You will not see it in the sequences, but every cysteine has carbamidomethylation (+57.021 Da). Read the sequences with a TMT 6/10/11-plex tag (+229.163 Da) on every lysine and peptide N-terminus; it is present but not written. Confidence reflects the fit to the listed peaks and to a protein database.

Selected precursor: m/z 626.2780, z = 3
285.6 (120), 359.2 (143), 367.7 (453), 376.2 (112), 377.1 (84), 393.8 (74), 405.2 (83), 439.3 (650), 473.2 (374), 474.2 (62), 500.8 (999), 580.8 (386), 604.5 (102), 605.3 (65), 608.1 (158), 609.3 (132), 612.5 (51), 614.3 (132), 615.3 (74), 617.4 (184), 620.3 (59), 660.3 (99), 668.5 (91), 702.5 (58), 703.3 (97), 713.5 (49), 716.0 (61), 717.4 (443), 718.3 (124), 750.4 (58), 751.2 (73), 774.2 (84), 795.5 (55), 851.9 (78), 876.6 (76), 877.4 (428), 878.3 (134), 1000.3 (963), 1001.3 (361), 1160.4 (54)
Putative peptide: DGAPFCPECYFER (prob. 90%)
Mods: only the fixed ones | Elemental formula: C80[13C]4H118N19[15N]O25S2 | Calculated monoisotopic mass: 1875.8123 Da | Error: -0.1 ppm | Intensity explained: 72% | Observed mass: 1875.812 Da | Residues whose order the peaks leave open: D1-A3, P7-E8, Y10-E12
Peak labels: b4^2 = 285.6, b5^2 = 359.2, b6^2 = 439.3, b3 = 473.2, b3 isotope = 474.2, y7^2 = 500.8, y8^2 = 580.8, y4 = 614.3, precursor-18^3 = 620.3, y10^2 = 703.3, b5 = 717.4, b5 isotope = 718.3, y5 = 774.2, b12^2 = 851.9, b6 = 877.4, b6 isotope = 878.3, y7 = 1000.3, y7 isotope = 1001.3, y8 = 1160.4

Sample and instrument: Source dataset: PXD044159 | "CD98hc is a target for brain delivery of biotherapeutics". The sample was prepared from Homo sapiens. The proteins had been digested by trypsin. Data were collected with CID fragmentation on Orbitrap Fusion. Fragment masses are of low resolution, good to about 0.5 m/z.